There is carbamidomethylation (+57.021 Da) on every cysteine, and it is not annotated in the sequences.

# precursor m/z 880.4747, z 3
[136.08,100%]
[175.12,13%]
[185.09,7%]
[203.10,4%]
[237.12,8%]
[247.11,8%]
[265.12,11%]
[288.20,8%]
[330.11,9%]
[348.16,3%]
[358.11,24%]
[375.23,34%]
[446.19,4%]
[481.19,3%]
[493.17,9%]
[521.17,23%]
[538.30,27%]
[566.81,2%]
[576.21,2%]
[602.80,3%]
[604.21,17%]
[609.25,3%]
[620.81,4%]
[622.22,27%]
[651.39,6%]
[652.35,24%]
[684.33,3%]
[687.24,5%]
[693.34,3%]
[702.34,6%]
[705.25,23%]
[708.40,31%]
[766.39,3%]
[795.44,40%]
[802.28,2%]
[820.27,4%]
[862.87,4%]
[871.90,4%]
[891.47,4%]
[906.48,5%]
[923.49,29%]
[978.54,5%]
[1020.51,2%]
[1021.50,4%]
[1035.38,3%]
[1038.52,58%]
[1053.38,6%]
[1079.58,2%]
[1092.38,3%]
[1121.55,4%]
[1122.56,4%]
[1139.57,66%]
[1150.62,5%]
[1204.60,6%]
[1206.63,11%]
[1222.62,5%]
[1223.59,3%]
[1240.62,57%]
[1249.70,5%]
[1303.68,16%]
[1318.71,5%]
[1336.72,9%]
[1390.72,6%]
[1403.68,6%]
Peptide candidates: {"VTSGGAHGVLVTAVSPPAFSQALSMVR": "strong"}
Monoisotopic mass: 2638.3901 Da
Mass error: +4.6 ppm
Share of listed intensity explained: 14%
Cleavages seen: 9 of 26
Neutral mass: 2638.402 Da
Ions assigned: 175.12 = y1, 891.47 = y8, 1206.63 = y11, 1303.68 = y12, 652.35 = y12^2+, 1390.72 = y13, 766.39 = b9, 978.54 = b11, 1079.58 = b12, 1150.62 = b13, 1249.70 = b14, 1336.72 = b15, 1021.50 = y9-17, 566.81 = b13-18^2+, 1318.71 = b15-18

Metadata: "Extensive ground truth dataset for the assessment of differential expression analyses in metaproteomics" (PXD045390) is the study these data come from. Digestion was done with trypsin. Instrument and fragmentation method: Orbitrap Exploris 480, HCD.